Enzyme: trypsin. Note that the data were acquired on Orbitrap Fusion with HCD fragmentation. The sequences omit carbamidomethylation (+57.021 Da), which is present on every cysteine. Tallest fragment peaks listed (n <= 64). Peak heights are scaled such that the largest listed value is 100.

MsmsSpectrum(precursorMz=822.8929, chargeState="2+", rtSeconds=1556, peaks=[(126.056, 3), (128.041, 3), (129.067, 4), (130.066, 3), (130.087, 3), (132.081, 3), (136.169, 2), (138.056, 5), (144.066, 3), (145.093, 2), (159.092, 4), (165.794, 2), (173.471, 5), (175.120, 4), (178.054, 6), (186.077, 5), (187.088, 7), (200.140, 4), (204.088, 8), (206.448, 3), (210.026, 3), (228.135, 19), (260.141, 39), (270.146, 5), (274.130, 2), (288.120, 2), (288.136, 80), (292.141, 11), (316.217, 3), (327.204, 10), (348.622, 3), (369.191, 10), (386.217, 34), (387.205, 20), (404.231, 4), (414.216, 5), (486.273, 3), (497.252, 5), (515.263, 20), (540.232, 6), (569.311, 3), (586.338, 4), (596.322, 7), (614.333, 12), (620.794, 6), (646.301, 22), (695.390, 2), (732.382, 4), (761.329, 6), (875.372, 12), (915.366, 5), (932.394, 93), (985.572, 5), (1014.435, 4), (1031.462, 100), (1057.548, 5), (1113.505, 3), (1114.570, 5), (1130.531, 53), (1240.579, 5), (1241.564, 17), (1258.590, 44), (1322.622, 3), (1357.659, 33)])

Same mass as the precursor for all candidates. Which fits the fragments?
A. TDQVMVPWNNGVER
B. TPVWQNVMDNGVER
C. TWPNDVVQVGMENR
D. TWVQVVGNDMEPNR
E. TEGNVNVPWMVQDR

D (TWVQVVGNDMEPNR). A count of matched b and y ions gives 1 for A, 1 for B, 3 for C, 14 for D and 3 for E.

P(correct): 99%
Identified fragments:
1031.462 → y9
932.394 → y8
288.136 → b2
1130.531 → b10
1258.590 → y11
260.141 → a2
386.217 → y3
1357.659 → y12
646.301 → y5
387.205 → b3
515.263 → b4
228.135 → int. VQ
1241.564 → b11-H2O
614.333 → b5
875.372 → y7
327.204 → int. VQV
369.191 → b3-H2O
596.322 → b5-H2O
620.794 → y11-H2O 2+
761.329 → y6
414.216 → int. WVQ
1240.579 → y11-H2O
915.366 → y8-NH3
497.252 → b4-H2O
200.140 → int. VQ-CO
586.338 → a5
159.092 → Imm-W
175.120 → y1
1014.435 → y9-NH3
1113.505 → b10-NH3
695.390 → b6-H2O